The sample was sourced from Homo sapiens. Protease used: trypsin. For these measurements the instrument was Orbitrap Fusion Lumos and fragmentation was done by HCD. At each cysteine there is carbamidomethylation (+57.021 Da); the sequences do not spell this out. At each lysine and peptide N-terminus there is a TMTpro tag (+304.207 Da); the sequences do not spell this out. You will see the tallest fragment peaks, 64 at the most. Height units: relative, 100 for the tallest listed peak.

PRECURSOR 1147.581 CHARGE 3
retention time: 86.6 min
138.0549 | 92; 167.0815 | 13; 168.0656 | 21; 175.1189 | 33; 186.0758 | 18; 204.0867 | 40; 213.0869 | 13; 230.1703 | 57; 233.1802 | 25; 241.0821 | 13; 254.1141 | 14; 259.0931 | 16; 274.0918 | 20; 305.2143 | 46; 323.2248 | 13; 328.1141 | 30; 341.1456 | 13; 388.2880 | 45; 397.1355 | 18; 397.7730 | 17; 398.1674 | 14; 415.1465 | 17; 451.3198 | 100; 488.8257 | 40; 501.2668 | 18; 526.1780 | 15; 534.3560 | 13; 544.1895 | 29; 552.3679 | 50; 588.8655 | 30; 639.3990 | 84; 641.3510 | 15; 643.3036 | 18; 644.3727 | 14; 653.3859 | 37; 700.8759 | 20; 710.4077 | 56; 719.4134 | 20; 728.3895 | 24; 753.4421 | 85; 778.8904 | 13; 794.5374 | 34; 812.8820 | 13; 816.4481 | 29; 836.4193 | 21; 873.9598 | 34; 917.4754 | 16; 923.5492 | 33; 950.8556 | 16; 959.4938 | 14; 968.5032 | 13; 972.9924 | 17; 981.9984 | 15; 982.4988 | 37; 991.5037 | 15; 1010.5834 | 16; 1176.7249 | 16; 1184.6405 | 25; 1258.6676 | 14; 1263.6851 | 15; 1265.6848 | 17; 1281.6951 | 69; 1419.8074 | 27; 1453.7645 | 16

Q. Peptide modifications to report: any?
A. Modified: yes (phosphorylation on S4).

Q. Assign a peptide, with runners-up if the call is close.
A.
  GKLS[Phospho]AEENPDDSEVPSSSGINSTK (firm)

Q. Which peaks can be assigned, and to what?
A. y1 451.3198, y2 552.3679, y3 639.3990, y4 753.4421, y6 923.5492, y7 1010.5834, y9 1184.6405, y10 1281.6951, y10^2+ 641.3510, b2 794.5374, b2^2+ 397.7730, y2-H2O 534.3560, y10-H2O 1263.6851, b4-H3PO4^2+ 488.8257, b6-H3PO4 1176.7249, b6-H3PO4^2+ 588.8655, b7-H3PO4^2+ 653.3859, b8-H3PO4 1419.8074, b8-H3PO4^2+ 710.4077, b10-H3PO4^2+ 816.4481, b11-H3PO4^2+ 873.9598, b12-H3PO4^2+ 917.4754, b13-H3PO4^2+ 981.9984, int PD 213.0869, int EE-H2O 241.0821, int EE 259.0931, int PDD 328.1141, int ENP 341.1456, int PDDS 415.1465, int PDDSE 544.1895, intact tag 305.2143

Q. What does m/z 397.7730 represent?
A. The ion b2^2+ gives the peak at m/z 397.7730; it corresponds to the first 2 residues (GK), charge 2+.

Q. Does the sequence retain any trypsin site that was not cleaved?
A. Missed cleavage count: 1; located after K2.

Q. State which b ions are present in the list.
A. b2.